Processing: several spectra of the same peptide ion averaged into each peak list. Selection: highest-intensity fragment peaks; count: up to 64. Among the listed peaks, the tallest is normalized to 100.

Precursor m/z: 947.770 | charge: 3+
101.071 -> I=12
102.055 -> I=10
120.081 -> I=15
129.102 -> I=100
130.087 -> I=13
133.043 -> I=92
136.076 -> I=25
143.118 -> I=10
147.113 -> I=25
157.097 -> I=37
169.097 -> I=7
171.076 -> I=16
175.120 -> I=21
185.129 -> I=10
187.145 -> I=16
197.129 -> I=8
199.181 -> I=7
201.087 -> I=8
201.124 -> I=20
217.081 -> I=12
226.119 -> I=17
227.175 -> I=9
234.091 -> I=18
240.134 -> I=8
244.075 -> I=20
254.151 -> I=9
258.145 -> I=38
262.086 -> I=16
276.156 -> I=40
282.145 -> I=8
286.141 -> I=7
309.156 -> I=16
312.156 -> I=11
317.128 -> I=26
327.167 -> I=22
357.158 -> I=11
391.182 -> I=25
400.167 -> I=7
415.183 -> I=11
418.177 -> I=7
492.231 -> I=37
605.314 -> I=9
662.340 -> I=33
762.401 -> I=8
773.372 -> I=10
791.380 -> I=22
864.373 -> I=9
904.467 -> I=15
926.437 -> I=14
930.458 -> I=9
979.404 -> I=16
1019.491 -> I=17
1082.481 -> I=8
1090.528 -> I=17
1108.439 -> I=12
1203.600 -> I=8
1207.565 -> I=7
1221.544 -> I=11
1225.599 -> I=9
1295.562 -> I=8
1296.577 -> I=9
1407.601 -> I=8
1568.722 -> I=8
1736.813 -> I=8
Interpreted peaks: 147.113 y1 +K, 276.156 y2 +E, 391.182 y3 +D, 492.231 y4 +T, 605.314 y5 +L, 662.340 y6 +G, 791.380 y7 +E, 904.467 y8 +I, 1225.599 y11 +LAD[Cation:Na], 1568.722 y14 +IDD, 157.097 b2 +GV, 317.128 b3 +C[Carbamidomethyl], 418.177 b4 +T, 130.087 y1-NH3, 258.145 y2-H2O, 773.372 y7-H2O, 400.167 b4-H2O, 129.102 a2, 185.129 internal LA, 201.087 internal AE, 217.081 internal TD, 234.091 internal C[Carbamidomethyl]T-CO, 244.075 internal C[Carbamidomethyl]T-H2O, 262.086 internal C[Carbamidomethyl]T, 286.141 internal GID, 415.183 internal DDLA, 101.071 immonium Q, 102.055 immonium E, 133.043 immonium C(cam)
Peptide matches:
* GVC[Carbamidomethyl]TLEDLAEQGIDDLADIEGLTDEK with a sodium ion in place of a proton (+21.982 Da); the site is not settled | near certain
Protein: Transcription termination/antitermination protein NusA (nusA, P0AFF6)

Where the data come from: The analysed material came from Escherichia coli. Method used for fragmentation: HCD.